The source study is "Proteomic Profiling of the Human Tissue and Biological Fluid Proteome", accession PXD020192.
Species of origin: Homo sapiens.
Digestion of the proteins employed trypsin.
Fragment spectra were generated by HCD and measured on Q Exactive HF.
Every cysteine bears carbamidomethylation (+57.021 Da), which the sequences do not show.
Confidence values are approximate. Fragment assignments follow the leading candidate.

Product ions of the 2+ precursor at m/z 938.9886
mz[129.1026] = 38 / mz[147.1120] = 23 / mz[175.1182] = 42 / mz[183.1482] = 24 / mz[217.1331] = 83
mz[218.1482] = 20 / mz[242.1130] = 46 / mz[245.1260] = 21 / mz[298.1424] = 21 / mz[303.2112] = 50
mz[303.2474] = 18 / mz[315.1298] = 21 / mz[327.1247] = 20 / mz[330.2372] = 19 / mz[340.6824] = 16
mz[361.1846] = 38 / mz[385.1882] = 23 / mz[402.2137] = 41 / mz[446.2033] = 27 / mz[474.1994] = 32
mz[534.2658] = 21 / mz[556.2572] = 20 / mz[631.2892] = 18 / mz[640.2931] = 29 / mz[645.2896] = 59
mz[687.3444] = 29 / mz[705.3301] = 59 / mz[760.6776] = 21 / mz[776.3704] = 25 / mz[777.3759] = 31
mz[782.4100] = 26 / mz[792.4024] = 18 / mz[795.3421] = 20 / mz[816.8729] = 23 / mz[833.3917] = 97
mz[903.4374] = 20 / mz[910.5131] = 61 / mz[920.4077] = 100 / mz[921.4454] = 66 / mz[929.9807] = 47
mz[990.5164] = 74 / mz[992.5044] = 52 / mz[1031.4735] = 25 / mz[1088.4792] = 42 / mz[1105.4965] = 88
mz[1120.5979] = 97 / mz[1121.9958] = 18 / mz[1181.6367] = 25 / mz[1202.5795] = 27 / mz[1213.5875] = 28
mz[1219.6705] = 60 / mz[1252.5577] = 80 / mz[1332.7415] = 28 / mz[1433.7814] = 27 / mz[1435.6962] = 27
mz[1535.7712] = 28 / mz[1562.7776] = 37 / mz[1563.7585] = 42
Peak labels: 175.1182 (y1 +R), 992.5044 (y8), 1120.5979 (y9 +K), 1219.6705 (y10 +V), 1332.7415 (y11 +L), 1433.7814 (y12 +T), 315.1298 (b3 +EGQ), 640.2931 (b6-18), 929.9807 (p-18(2+))
Peptide candidates:
* EGQETLVKEEVEAFLR (confidence 90%)
Mods: none; Formula: C82H133N21O29; Theoretical neutral mass: 1875.9578 Da; Precursor mass error: +2.6 ppm; Explained intensity: 18%; Bonds covered: 7 of 15; Organism: Homo sapiens; Observed mass: 1875.963 Da; Order not fixed by the main ion series: E1-Q3, E9-L15